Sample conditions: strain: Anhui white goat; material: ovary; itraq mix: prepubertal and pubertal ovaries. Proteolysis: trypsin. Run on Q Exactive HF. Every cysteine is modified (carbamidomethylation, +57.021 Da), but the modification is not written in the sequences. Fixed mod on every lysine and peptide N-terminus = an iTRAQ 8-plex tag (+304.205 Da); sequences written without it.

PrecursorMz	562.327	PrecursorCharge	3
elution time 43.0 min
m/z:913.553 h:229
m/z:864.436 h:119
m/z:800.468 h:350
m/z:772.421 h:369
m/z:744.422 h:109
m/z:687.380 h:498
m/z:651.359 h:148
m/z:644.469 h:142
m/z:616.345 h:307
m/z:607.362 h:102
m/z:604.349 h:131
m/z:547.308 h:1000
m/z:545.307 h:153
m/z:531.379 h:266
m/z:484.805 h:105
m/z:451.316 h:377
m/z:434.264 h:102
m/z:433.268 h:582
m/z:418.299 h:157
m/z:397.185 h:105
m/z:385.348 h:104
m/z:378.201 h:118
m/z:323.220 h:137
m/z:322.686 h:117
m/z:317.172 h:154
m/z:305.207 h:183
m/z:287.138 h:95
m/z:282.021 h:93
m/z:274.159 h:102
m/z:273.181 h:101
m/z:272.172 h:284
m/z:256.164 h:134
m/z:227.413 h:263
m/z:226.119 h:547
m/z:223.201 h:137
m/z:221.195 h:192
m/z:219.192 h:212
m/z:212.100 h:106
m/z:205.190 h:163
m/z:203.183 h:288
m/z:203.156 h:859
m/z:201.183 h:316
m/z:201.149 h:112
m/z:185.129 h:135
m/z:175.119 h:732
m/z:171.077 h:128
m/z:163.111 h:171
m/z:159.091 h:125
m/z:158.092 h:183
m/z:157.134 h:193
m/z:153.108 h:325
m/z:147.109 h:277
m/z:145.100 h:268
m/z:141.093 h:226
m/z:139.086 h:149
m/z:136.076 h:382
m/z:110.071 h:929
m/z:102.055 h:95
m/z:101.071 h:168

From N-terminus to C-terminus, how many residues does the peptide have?
It has 12 residues.

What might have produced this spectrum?
QNPQILAALQER
Est. probability: 99%

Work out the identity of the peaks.
y_1 175.12
y_4 545.31
y_5 616.35
y_6 687.38
y_7 800.47
y_8 913.55
b_1 433.27
b_2 547.31
b_4 772.42
y_1-NH3 158.09
y_2-NH3 287.14
int LAA 256.16
Imm-Q 101.07
Imm-E 102.06